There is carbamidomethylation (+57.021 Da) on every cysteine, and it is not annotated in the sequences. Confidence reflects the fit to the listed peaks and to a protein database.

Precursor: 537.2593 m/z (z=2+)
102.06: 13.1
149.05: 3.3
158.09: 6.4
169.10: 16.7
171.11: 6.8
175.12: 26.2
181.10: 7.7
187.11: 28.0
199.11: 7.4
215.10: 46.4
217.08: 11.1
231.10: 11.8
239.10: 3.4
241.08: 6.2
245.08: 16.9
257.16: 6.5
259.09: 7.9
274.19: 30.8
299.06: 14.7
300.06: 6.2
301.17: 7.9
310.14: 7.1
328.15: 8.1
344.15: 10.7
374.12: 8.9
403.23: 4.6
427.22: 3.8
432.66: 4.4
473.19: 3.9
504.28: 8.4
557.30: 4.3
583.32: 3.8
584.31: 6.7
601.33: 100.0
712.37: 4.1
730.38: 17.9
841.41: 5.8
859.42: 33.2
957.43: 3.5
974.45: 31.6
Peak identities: y5 (601.33); b2 (215.10); y7 (859.42); y8 (974.45); y2 (274.19); a2 (187.11); y1 (175.12); y6 (730.38); int(DE) (245.08); E immonium (102.06); int(TE) (231.10); int(DE-CO) (217.08); b3 (344.15); int(DEE) (374.12); y4 (504.28); int(EPT) (328.15); int(EE) (259.09); y5++ (301.17); int(PT-H2O) (181.10); int(PT) (199.11); int(EPT-H2O) (310.14); int(PT-CO) (171.11); y5-NH3 (584.31); y2-NH3 (257.16); y1-NH3 (158.09); int(EE-H2O) (241.08); y7-H2O (841.41); y3 (403.23); y6-H2O (712.37); b4 (473.19); int(PTEV) (427.22); y5-H2O (583.32); y8-NH3 (957.43)
Proposed sequence: VDEEPTEVR 0.99
Modifications: none
Molecular formula: C44H72N12O19
Theoretical neutral mass: 1072.5037 Da
Matched intensity: 90%
Bonds covered: 8 of 8
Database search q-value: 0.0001

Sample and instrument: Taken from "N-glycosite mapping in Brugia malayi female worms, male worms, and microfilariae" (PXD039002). The sample originates from Brugia malayi. The sample: material: whole worms; time: adult male; treatment: PNGase F deglycosylation in 18O water; extract: total tryptic peptides (no enrichment). The digesting enzyme was trypsin. Measurements were performed with Q Exactive as the instrument.